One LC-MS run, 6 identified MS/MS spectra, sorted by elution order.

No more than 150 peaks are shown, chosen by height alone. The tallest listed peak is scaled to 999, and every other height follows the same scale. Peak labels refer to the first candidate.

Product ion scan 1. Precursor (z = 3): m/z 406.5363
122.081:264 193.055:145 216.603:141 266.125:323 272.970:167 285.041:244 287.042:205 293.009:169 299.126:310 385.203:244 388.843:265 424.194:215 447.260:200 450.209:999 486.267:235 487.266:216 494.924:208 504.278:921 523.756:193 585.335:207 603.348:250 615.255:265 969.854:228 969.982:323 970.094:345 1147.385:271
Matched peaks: b_2 266.125; b_5-18(2+) 299.126; precursor-64(3+) 385.203; y_4 447.260; b_4-18 450.209; y_5-18 486.267; y_5 504.278; y_6-18 585.335; y_6 603.348; b_5 615.255
Possible sequences: {"HQTTM[+15.9949]VGTQAK": "fairly confident"}
Protein's organism: Spironucleus salmonicida
Measured neutral mass: 1216.587 Da

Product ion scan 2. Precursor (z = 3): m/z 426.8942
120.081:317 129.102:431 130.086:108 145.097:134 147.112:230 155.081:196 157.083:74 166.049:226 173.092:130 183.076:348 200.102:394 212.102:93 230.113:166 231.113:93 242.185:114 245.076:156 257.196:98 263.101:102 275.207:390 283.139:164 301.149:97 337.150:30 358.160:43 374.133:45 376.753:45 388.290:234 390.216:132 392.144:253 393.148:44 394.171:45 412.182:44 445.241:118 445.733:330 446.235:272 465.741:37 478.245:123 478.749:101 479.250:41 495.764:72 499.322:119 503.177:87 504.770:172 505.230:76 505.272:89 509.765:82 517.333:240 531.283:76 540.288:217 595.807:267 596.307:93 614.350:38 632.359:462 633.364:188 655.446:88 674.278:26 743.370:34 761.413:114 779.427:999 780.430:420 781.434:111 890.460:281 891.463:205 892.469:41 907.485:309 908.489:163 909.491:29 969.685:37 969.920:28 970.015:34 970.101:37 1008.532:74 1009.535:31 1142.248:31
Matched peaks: imm(F) 120.081; y_1-18 129.102; y_1-17 130.086; int AT-28 145.097; y_1 147.112; int AT-18 155.081; int AT 173.092; b_2-17 183.076; b_2 200.102; int TQ-18 212.102; int TQ 230.113; int IK 242.185; int DE 245.076; y_2-18 257.196; int FD 263.101; y_2 275.207; int QAT-18 283.139; int QAT 301.149; int DEI 358.160; int FDE-18 374.133; y_3 388.290; y_6(2+) 390.216; int FDE 392.144; int FDE iso1 393.148; y_7-18(2+) 445.241; y_7-17(2+) 445.733; y_7-17(2+) iso1 446.235; y_8-18(2+) 495.764; y_4-18 499.322; y_8(2+) 504.770; int FDEI 505.230; y_8(2+) iso1 505.272; y_4 517.333; y_9-18(2+) 531.283; y_9(2+) 540.288; y_10-17(2+) 595.807; y_10-17(2+) iso1 596.307; y_5-18 614.350; y_5 632.359; y_5 iso1 633.364; y_6-18 761.413; y_6 779.427; y_6 iso1 780.430; y_6 iso2 781.434; y_7-17 890.460; y_7-17 iso1 891.463; y_7-17 iso2 892.469; y_7 907.485; y_7 iso1 908.489; y_7 iso2 909.491; y_8 1008.532; y_8 iso1 1009.535
Possible sequences: {"AQATQFDEIKK": "confident"}
Protein's organism: Spironucleus salmonicida
Measured neutral mass: 1277.661 Da

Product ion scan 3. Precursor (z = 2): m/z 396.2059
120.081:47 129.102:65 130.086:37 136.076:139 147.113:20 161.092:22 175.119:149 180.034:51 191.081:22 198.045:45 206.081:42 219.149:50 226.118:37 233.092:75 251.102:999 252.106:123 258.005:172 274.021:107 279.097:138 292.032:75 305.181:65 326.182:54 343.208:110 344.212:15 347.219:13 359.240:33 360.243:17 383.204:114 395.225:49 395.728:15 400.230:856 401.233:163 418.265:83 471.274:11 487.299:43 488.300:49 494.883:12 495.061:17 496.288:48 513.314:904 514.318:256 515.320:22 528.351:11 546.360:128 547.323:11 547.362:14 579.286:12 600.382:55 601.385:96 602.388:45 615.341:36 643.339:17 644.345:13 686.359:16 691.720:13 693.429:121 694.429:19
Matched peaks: imm(Y) 136.076; y_1 175.119; int GPA 226.118; a_2 251.102; a_2 iso1 252.106; b_2 279.097; y_3-17 326.182; y_3 343.208; y_3 iso1 344.212; y_4-17 383.204; y_4 400.230; y_4 iso1 401.233; y_5-17 496.288; y_5 513.314; y_5 iso1 514.318; y_5 iso2 515.320
Possible sequences: {"DYLGPAR": "fairly confident"}
Protein's organism: Spironucleus salmonicida
Measured neutral mass: 790.397 Da

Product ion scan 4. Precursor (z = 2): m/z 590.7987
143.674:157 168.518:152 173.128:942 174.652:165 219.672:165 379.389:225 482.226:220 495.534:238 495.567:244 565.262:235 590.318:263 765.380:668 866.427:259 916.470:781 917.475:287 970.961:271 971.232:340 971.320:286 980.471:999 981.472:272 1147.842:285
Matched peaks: a_2 173.128; y_9-17(2+) 482.226; y_5 565.262; y_7 765.380; y_8 866.427; y_9-64 916.470; y_9-64 iso1 917.475; y_9 980.471; y_9 iso1 981.472
Possible sequences: {"SINTSIM[+15.9949]EAAK": "fairly confident"}
Protein's organism: Spironucleus salmonicida
Measured neutral mass: 1179.583 Da

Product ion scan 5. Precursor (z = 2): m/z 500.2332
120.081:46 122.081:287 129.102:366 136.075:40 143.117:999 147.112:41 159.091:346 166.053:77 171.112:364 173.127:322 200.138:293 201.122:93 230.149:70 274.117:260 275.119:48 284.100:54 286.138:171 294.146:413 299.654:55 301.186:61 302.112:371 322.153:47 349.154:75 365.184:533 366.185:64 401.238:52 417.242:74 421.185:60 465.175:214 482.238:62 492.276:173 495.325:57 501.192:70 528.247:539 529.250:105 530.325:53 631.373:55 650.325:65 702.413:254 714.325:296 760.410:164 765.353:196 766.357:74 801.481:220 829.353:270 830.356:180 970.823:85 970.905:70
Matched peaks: imm(Y) 136.075; a_2 143.117; imm(W) 159.091; y_1 166.053; b_2 171.112; int AK 200.138; y_2-64 230.149; int DW-28 274.117; int DW-28 iso1 275.119; b_3 286.138; y_2 294.146; y_3-64 301.186; int DW 302.112; y_5-17(2+) 349.154; y_3 365.184; y_3 iso1 366.185; int WYA 421.185; int DWY 465.175; y_4 528.247; y_4 iso1 529.250; y_5-64 650.325; y_5 714.325; y_6-64 765.353; y_6-64 iso1 766.357; y_6 829.353; y_6 iso1 830.356
Possible sequences: {"GLDWYAKM[+15.9949]": "confident"}
Measured neutral mass: 998.452 Da

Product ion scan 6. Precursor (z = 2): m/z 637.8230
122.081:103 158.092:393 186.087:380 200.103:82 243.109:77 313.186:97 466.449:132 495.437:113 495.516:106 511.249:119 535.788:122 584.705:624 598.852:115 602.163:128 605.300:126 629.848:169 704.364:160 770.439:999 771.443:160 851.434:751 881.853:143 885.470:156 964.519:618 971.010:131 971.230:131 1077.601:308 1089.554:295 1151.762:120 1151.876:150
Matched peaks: a_2 158.092; b_2 186.087; b_3 243.109; int PQDAV 511.249; y_7 770.439; y_7 iso1 771.443; y_8 885.470; y_10 1089.554
Possible sequences: {"NAGFDPQDAVLK": "fairly confident"}
Protein's organism: Spironucleus salmonicida
Measured neutral mass: 1273.631 Da

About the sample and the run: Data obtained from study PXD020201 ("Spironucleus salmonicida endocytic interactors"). The biological material was derived from Spironucleus salmonicida. Sample conditions: extract: native anti-HA co-immunoprecipitation eluate. Proteolytic enzyme: trypsin. Mass spectrometer: Orbitrap Fusion Lumos.